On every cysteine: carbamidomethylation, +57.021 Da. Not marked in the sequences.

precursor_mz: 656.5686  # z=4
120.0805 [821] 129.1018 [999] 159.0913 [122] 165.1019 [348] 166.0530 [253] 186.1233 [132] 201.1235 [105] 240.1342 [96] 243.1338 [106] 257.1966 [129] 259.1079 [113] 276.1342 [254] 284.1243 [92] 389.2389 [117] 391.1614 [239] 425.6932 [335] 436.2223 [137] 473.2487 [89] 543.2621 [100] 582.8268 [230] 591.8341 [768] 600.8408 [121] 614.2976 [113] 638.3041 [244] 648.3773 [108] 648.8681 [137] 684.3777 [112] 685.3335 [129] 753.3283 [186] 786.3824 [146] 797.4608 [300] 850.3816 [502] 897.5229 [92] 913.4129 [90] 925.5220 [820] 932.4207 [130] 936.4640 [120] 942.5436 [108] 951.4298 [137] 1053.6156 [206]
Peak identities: 120.08 (imm(F)), 159.09 (imm(W)), 166.05 (y1), 259.11 (b2-NH3), 276.13 (b2), 284.12 (internal PDA), 391.16 (b3), 425.69 (y8^2+), 436.22 (y4), 473.25 (internal WGKT), 543.26 (internal PDAMK), 614.30 (internal PDAMKA), 638.30 (y6), 753.33 (y7), 786.38 (y8-CH4SO), 850.38 (y8), 932.42 (y17^2+), 951.43 (y9)
Proposed peptides: {"FQDIKKPAEDEWGKTPDAMKAAM(ox)": 0.90}
Mods: oxidation on M23; Formula: C115H179N29O37S2; Share of listed intensity explained: 43%; Backbone bonds with an ion: 9 of 22; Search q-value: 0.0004; Source protein: Ferritin light chain (FTL, P02792); Residues: 79-101; Taxon: Homo sapiens; Observed mass: 2622.245 Da; Specificity: one end was not made by the enzyme

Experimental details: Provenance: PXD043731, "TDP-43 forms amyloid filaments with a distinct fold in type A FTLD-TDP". Sampled organism(s): Homo sapiens. The proteins had been digested by chymotrypsin. Fragmentation by HCD; spectra measured on Orbitrap Eclipse.